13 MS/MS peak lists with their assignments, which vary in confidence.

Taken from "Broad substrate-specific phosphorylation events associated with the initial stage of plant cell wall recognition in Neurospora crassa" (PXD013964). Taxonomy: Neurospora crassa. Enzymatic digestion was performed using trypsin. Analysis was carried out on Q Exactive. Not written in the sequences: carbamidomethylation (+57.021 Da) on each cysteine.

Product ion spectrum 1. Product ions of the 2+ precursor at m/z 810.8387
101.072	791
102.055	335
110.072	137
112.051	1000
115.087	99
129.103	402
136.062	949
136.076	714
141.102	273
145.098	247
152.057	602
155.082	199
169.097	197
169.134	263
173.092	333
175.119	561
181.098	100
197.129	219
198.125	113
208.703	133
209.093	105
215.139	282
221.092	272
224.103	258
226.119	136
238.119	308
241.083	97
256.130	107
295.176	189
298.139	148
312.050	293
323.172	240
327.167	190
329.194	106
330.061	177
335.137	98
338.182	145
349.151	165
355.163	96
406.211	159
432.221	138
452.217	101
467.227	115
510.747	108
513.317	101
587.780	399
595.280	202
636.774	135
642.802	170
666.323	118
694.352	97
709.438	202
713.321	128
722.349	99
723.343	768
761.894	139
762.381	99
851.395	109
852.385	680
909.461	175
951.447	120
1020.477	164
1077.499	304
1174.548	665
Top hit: YGQPGS[Phospho]VEGAYQER [99%]
Modifications: phosphorylation on S6
Precursor error: +0.7 ppm
Cleavages seen: 9 of 13
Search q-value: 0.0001
Peak annotations: Q immonium (101.07), y(6) (723.34), Y immonium (136.08), y(7) (852.39), y(11)-H3PO4 (1174.55), y(1) (175.12), y(11)-H3PO4++ (587.78), E immonium (102.06), y(10)-H3PO4 (1077.50), b(2) (221.09), y(4) (595.28), b(3) (349.15), y(9)-H3PO4 (1020.48), y(3) (432.22), y(8) (951.45), y(5) (666.32), y(8)-H2O++ (467.23)

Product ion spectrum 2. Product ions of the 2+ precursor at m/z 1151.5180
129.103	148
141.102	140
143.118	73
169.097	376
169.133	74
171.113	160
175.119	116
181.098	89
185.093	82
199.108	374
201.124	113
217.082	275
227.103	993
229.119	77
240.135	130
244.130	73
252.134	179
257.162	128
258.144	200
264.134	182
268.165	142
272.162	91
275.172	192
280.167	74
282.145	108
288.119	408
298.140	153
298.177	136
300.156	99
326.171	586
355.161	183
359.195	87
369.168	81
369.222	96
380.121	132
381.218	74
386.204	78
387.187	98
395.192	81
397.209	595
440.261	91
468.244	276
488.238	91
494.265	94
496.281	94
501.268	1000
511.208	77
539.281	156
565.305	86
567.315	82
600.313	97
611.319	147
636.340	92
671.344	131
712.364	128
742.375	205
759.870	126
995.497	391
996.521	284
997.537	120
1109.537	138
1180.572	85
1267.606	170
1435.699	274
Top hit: SEAVTPTT[Phospho]PASANPWTSFTTR [95%]
Modifications: phosphorylation on T8
Precursor error: -4.3 ppm
Cleavages seen: 12 of 20
Peak annotations: b(3) (288.12), y(8) (995.50), b(2) (217.08), y(13) (1435.70), y(11) (1267.61), y(5) (611.32), y(9) (1109.54), int. VTP (298.18), int. PTT[Phospho] (380.12), y(6) (712.36), y(14)-H3PO4++ (759.87), y(1) (175.12), int. EAV-H2O (282.15), int. EAV (300.16), b(4) (387.19), b(5) (488.24), int. AVT (272.16), a(4) (359.20), y(10) (1180.57), int. VTP-H2O (280.17)

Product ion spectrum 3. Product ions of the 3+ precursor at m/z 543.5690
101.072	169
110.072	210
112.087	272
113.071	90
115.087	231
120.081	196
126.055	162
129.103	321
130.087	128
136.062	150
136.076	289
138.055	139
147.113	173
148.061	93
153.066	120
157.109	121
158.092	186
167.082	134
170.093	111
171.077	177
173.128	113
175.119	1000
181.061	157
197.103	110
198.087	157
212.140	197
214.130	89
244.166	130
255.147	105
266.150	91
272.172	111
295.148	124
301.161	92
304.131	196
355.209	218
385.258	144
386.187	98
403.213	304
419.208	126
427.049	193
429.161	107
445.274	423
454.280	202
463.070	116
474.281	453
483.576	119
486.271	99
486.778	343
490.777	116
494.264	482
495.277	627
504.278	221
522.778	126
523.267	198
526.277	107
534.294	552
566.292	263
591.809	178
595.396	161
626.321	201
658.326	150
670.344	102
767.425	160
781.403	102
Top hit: QSS[Phospho]DSGRPM[Oxidation]AIPMR [50%] / QS[Phospho]SDSGRPM[Oxidation]AIPMR [40%]
The site of the modification is ambiguous.
Peak annotations for the leading candidate: y(1) (175.12), y(10)-CH4SO++ (534.29), y(8)++ (494.26), y(3) (403.21), R-NH3 immonium (112.09), y(10)++ (566.29), y(1)-NH3 (158.09), a(1) (101.07), y(7)-CH4SO (767.43), b(2)-H2O (198.09), y(9)++ (522.78), y(1)-H2O (157.11), y(9)-CH4SO++ (490.78), y(3)-NH3 (386.19), int. SGR (301.16)

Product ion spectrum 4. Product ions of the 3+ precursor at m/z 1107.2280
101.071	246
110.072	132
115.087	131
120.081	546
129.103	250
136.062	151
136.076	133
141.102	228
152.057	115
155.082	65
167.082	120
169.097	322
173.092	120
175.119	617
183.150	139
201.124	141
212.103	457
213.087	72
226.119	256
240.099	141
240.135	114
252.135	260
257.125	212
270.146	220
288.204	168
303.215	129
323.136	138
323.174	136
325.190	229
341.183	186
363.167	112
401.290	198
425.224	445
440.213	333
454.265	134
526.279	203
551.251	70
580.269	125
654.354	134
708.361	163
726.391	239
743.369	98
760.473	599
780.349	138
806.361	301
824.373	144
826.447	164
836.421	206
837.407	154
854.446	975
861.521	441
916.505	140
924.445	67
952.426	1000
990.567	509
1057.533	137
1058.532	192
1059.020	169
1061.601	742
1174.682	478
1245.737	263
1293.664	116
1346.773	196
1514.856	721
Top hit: RANT[Phospho]TTVQPNLDGTQQPATALAETPYVIIR [60%] / RANTT[Phospho]TVQPNLDGTQQPATALAETPYVIIR [30%] / RANTTT[Phospho]VQPNLDGTQQPATALAETPYVIIR [10%]
The site of the modification is ambiguous.
Peak annotations for the leading candidate: b(8) (952.43), b(8)-H3PO4 (854.45), y(9) (1061.60), y(14) (1514.86), y(1) (175.12), y(6) (760.47), y(8) (990.57), y(10) (1174.68), int. PN (212.10), b(4)-H3PO4 (425.22), y(7) (861.52), int. PNLD (440.21), int. PA (169.10), b(7)-H2O (806.36), y(11) (1245.74), int. PAT-H2O (252.14), int. QP (226.12), Q immonium (101.07), b(7)-H3PO4 (726.39), int. VQP (325.19), int. PA-CO (141.10), int. PAT (270.15), int. QQ (257.13), b(5)-H3PO4 (526.28), y(3) (401.29), y(12) (1346.77), int. PATA (341.18), y(2) (288.20), b(7) (824.37), int. TV (201.12), int. PATAL (454.27), Y immonium (136.08), int. AT (173.09), b(12)-H3PO4 (1293.66), int. AT-H2O (155.08)

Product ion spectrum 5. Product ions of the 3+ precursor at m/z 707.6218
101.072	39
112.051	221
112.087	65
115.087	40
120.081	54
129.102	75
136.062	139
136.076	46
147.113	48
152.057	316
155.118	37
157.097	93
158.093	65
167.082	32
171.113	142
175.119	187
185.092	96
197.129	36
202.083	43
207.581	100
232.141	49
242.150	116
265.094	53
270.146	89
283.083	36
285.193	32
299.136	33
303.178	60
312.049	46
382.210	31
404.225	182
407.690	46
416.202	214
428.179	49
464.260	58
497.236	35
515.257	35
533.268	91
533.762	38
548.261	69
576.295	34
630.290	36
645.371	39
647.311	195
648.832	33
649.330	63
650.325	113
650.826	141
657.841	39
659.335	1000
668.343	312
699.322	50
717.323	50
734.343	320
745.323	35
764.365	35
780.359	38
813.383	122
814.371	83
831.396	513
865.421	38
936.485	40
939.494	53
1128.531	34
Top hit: LGAANSDS[Phospho]VDS[Phospho]LPSNETAGR [70%] / LGAANS[Phospho]DSVDS[Phospho]LPSNETAGR [20%] / LGAANS[Phospho]DS[Phospho]VDSLPSNETAGR [5%]
The site of the modification is ambiguous.
Peak annotations for the leading candidate: y(8) (831.40), y(7) (734.34), y(8)++ (416.20), y(6) (647.31), y(1) (175.12), y(4) (404.23), b(2) (171.11), y(8)-H2O (813.38), b(3) (242.15), y(5) (533.27), y(8)-NH3 (814.37), y(1)-NH3 (158.09), R-NH3 immonium (112.09), y(3) (303.18), y(7)-NH3 (717.32), int. PSNE (428.18), y(2) (232.14), y(8)-NH3++ (407.69), y(6)-NH3 (630.29), y(5)-H2O (515.26), b(6)-NH3 (497.24), y(11)-H3PO4 (1128.53), int. PSN (299.14)

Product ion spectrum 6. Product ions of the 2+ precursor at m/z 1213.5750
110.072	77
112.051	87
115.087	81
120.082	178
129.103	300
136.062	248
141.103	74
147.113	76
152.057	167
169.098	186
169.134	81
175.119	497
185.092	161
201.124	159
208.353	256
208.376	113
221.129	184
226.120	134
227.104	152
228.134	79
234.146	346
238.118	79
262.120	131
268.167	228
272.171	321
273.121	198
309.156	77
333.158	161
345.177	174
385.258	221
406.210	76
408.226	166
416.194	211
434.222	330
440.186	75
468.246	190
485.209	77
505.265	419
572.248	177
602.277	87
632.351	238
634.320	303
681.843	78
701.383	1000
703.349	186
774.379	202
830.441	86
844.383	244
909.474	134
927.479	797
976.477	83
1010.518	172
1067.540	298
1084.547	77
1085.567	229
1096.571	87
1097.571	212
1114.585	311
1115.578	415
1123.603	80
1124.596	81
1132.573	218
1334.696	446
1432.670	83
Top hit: TFGGASSLATTPAVGT[Phospho]PEPVAAESK [90%]
Modifications: phosphorylation on T16
Precursor error: -2.5 ppm
Cleavages seen: 8 of 24
Peak annotations: y(7) (701.38), y(9) (927.48), y(14)-H3PO4 (1334.70), y(5) (505.27), y(2) (234.15), y(4) (434.22), y(1)-H2O (129.10), y(11)-H3PO4 (1067.54), int. PAV (268.17), b(5)-H2O (416.19), b(9)-H2O (774.38), int. GGAS (273.12), int. PVAAE (468.25), b(8)-H2O (703.35), int. PA (169.10), a(2) (221.13), F immonium (120.08), y(3)-H2O (345.18), y(10)-H3PO4 (1010.52), int. FGGA (333.16), int. SL (201.12), int. PE (227.10), y(9)-H2O (909.47), int. FGG (262.12), y(8) (830.44), b(11)-H2O (976.48), y(14) (1432.67), int. AVG (228.13), y(1) (147.11), int. PA-CO (141.10)

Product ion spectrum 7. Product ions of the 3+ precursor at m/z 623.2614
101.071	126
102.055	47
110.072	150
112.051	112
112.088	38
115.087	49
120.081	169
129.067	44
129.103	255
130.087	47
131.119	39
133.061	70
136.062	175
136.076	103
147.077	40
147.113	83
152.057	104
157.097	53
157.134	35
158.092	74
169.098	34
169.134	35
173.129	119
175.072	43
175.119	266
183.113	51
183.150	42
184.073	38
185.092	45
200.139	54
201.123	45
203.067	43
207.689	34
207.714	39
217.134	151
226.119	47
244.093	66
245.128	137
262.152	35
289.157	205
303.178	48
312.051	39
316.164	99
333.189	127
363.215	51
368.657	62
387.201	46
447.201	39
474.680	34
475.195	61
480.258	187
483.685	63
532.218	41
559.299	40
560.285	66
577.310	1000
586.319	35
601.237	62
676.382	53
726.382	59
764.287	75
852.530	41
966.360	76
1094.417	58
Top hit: SSYHGSYS[Phospho]DQVPFASR [60%] / SSYHGS[Phospho]YSDQVPFASR [35%]
The site of the modification is ambiguous.
Peak annotations for the leading candidate: y(5) (577.31), y(1) (175.12), y(5)++ (289.16), y(4) (480.26), F immonium (120.08), H immonium (110.07), y(2)-NH3 (245.13), y(3) (333.19), Q immonium (101.07), Y immonium (136.08), y(3)-NH3 (316.16), b(9)-H3PO4 (966.36), y(1)-NH3 (158.09), int. DQ (244.09), y(5)-NH3 (560.29), b(9)-H3PO4++ (483.69), b(6)-H2O (601.24), b(4) (475.20), b(10)-H3PO4 (1094.42), y(6) (676.38), b(2) (175.07), b(5) (532.22), y(5)-H2O (559.30), a(2) (147.08), a(4) (447.20), R-NH3 immonium (112.09), y(2) (262.15)

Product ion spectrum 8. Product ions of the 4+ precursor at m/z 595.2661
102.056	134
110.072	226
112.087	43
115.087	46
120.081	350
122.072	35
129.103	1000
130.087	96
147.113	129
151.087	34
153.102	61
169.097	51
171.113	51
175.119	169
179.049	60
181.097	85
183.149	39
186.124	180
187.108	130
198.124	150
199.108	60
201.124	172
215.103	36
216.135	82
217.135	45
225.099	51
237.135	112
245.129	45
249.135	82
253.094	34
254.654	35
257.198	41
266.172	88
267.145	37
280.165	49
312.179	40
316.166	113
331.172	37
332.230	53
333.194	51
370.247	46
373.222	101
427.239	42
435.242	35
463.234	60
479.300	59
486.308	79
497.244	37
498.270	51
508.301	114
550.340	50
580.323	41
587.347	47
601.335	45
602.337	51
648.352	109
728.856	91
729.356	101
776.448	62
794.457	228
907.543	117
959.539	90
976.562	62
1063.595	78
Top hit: KKVEEESEEVS[Phospho]EEEEPVHR [45%] / KKVEEES[Phospho]EEVSEEEEPVHR [15%]
The site of the modification is ambiguous.
Peak annotations for the leading candidate: b(2)++ (129.10), H immonium (110.07), y(1) (175.12), E immonium (102.06), y(4) (508.30), int. EPVH (463.23), R-NH3 immonium (112.09), b(2) (257.20), y(2) (312.18), y(4)++ (254.65)

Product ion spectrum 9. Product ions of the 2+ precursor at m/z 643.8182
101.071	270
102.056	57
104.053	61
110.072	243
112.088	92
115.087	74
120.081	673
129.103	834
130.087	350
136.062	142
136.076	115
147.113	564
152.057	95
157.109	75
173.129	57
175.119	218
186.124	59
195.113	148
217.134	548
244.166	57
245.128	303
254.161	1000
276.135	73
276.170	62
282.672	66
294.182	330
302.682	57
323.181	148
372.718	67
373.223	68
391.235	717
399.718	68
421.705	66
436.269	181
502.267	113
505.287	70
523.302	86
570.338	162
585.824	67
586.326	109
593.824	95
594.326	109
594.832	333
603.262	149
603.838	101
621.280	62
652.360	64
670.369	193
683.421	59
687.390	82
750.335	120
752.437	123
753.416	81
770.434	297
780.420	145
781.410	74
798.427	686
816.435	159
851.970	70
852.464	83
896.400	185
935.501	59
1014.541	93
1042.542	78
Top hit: RPS[Phospho]ISFQPFK [98%]
Modifications: phosphorylation on S3
Precursor error: -0.1 ppm
Cleavages seen: 5 of 9
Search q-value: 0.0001
Peak annotations: b(2) (254.16), y(1)-H2O (129.10), y(3) (391.24), b(7)-H3PO4 (798.43), F immonium (120.08), y(1) (147.11), int. PF-CO (217.13), y(1)-NH3 (130.09), prec-H3PO4++ (594.83), y(2) (294.18), int. PF (245.13), Q immonium (101.07), b(6)-H3PO4 (670.37), b(7) (896.40), b(4)-H3PO4 (436.27), b(5)-H2O (603.26), b(3)-H3PO4 (323.18), b(6)-H2O (750.34), y(4)-NH3 (502.27), R-NH3 immonium (112.09), b(5)-H3PO4 (523.30), b(9)-H3PO4 (1042.54), int. FQ (276.14), b(7)-H3PO4++ (399.72), y(3)-H2O (373.22), y(2)-H2O (276.17), b(5) (621.28), y(8)-H3PO4 (935.50)

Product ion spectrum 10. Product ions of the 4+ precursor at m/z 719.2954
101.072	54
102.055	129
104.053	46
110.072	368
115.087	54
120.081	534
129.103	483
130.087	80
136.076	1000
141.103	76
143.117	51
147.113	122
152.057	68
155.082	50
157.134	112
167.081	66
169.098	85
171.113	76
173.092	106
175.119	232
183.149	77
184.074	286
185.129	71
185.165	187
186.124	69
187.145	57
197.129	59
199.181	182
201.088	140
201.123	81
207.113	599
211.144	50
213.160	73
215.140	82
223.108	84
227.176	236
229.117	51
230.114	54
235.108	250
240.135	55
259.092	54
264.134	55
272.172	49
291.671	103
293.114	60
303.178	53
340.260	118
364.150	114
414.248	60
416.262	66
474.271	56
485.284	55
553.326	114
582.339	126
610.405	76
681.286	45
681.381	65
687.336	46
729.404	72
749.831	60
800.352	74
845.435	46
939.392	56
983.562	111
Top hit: AYEALTSYYDTHDS[Phospho]DDEHQHLQR [85%] / AYEALTSYYDT[Phospho]HDSDDEHQHLQR [10%]
The site of the modification is ambiguous.
Modifications: phosphorylation on S14
Precursor error: -1.4 ppm
Cleavages seen: 7 of 22
Peak annotations for the leading candidate: Y immonium (136.08), a(2) (207.11), H immonium (110.07), b(2) (235.11), y(1) (175.12), E immonium (102.06), b(3) (364.15), y(4) (553.33), y(13)-H3PO4++ (800.35), y(3) (416.26), y(5) (681.38), y(12)-H3PO4++ (749.83), y(15)-H3PO4++ (939.39), Q immonium (101.07), y(2) (303.18)

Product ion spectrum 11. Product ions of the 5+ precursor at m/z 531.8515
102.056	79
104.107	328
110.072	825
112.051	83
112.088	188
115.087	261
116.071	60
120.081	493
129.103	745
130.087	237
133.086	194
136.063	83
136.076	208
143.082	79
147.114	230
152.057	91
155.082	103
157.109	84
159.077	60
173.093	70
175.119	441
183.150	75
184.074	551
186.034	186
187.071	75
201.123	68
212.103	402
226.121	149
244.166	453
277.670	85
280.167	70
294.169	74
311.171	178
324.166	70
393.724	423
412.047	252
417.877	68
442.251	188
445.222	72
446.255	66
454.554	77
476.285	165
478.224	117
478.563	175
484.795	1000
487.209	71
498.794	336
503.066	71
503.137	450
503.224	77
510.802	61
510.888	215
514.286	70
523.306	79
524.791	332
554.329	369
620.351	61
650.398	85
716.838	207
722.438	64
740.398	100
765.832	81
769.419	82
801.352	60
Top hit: RHS[Phospho]SDKGSTHSAQAAATAADAPNVPK [30%] / RHSS[Phospho]DKGSTHSAQAAATAADAPNVPK [20%] / RHSSDKGSTHS[Phospho]AQAAATAADAPNVPK [20%] / RHSSDKGS[Phospho]THSAQAAATAADAPNVPK [15%]
The site of the modification is ambiguous.
Peak annotations for the leading candidate: H immonium (110.07), y(1)-H2O (129.10), y(2) (244.17), y(5) (554.33), y(1)-NH3 (130.09), y(1) (147.11), b(14)+++ (510.89), b(14)-H3PO4++ (716.84), R-NH3 immonium (112.09), int. PNV (311.17), y(7) (740.40), y(5)++ (277.67), b(14)++ (765.83), b(2) (294.17), b(13)+++ (487.21), b(15)++ (801.35)

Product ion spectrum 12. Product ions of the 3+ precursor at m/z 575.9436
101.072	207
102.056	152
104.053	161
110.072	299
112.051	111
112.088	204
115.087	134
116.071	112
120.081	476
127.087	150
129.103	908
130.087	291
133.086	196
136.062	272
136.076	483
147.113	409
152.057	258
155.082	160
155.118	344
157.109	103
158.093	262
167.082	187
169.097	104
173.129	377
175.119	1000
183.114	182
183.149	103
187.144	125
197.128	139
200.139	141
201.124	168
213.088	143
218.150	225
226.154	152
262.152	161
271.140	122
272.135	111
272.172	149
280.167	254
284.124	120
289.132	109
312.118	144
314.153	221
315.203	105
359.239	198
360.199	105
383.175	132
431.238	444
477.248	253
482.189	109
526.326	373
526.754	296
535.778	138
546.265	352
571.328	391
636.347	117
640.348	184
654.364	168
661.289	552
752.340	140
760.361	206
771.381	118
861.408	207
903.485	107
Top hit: KAS[Phospho]AGGSLLTVDDAANR [65%] / KASAGGS[Phospho]LLTVDDAANR [35%]
The site of the modification is ambiguous.
Peak annotations for the leading candidate: y(1) (175.12), y(6) (661.29), y(4) (431.24), y(5) (546.27), y(1)-NH3 (158.09), y(8) (861.41), y(7) (760.36), R-NH3 immonium (112.09), b(2)-NH3 (183.11), b(8)-H3PO4 (654.36), b(2) (200.14), b(8) (752.34), y(10)-NH3++ (535.78), b(7)-H3PO4++ (271.14), y(2)-NH3 (272.14), y(3) (360.20), y(1)-H2O (157.11)

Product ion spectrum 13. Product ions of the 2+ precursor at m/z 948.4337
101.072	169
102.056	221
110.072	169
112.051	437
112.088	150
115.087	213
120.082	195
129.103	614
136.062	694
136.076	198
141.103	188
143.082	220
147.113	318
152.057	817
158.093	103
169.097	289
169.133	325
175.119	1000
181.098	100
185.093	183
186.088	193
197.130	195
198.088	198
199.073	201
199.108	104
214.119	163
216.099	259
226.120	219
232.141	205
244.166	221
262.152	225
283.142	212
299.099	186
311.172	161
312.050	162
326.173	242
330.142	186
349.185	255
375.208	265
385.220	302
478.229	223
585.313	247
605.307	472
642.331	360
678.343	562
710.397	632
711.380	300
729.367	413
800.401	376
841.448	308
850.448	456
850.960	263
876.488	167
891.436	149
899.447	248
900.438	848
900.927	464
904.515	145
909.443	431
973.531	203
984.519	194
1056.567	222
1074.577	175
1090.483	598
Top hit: GSANVS[Phospho]KTS[Phospho]LISIESSR [90%]
Modifications: phosphorylation on S6 and phosphorylation on S9
Precursor error: +4.7 ppm
Cleavages seen: 8 of 16
Peak annotations: y(1) (175.12), y(6) (678.34), b(3) (216.10), y(3) (349.19), prec-H3PO4++ (899.45), y(2) (262.15), y(4) (478.23), E immonium (102.06), y(9)-H3PO4 (973.53), b(3)-H2O (198.09), b(4) (330.14), y(10)-H3PO4 (1074.58), R-NH3 immonium (112.09), y(8) (904.52), y(1)-NH3 (158.09)